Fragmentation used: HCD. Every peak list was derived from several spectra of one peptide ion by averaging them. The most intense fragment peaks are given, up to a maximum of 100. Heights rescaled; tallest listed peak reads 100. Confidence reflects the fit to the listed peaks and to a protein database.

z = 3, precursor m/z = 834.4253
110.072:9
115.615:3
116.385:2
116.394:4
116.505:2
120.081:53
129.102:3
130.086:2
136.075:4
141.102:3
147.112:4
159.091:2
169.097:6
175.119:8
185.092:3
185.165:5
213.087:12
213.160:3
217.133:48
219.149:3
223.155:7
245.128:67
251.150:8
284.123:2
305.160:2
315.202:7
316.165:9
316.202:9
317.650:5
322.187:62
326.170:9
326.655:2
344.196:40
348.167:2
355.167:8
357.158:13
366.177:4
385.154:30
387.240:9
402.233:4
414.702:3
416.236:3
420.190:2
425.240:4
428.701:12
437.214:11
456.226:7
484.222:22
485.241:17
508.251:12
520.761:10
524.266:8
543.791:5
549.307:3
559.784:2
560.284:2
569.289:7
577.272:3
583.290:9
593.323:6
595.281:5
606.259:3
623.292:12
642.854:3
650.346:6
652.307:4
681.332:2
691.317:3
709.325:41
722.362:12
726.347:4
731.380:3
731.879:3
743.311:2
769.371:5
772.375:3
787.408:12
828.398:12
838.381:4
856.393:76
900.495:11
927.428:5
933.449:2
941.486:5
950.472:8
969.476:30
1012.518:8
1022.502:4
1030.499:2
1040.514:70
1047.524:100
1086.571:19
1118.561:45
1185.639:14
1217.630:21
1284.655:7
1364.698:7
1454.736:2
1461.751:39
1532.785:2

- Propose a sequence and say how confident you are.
  HIDAASGGFLAPFVAPDIVWDFR
Assignment confidence: 0.99

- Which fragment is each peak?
  1047.524 = y(8), 856.393 = b(9), 1040.514 = b(11), 245.128 = int(PF), 322.187 = y(2), 120.081 = immonium F, 217.133 = int(PF-CO), 1118.561 = y(9), 709.325 = b(8), 344.196 = int(PFV), 1461.751 = y(12), 969.476 = b(10), 1217.630 = y(10), 485.241 = b(10)^2+, 213.087 = int(PD), 428.701 = b(9)^2+, 722.362 = y(5), 623.292 = y(4), 508.251 = b(5), 828.398 = a(9), 437.214 = b(4), 520.761 = b(11)^2+, 326.170 = int(PDI), 110.072 = immonium H, 316.165 = int(APF), 524.266 = y(8)^2+, 355.167 = b(8)^2+, 175.119 = y(1), 251.150 = b(2), 950.472 = y(7), 1012.518 = a(11), 1364.698 = y(11), 569.289 = b(12)^2+, 223.155 = a(2), 169.097 = int(AP), 317.650 = b(7)-H2O^2+, 941.486 = a(10), 185.165 = int(IV-CO), 595.281 = b(6), 838.381 = b(9)-H2O, 425.240 = int(PDIV), 1022.502 = b(11)-H2O, 366.177 = b(3), 652.307 = b(7), 726.347 = int(PDIVWD), 731.879 = y(12)^2+ iso1, 213.160 = int(IV), 185.092 = int(PD-CO), 731.380 = y(12)^2+, 691.317 = b(8)-H2O, 577.272 = b(6)-H2O, 141.102 = int(AP-CO), 305.160 = y(2)-NH3, 1532.785 = y(13), 1454.736 = b(15), 1030.499 = y(8)-NH3, 348.167 = b(3)-H2O, 560.284 = b(12)-H2O^2+, 284.123 = int(APD), 159.091 = immonium W, 933.449 = y(7)-NH3, 681.332 = a(8), 326.655 = b(7)^2+, 420.190 = y(3)-NH3, 559.784 = y(9)^2+

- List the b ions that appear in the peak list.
  b2, b3, b4, b5, b6, b7, b8, b9, b10, b11, b12 and b15.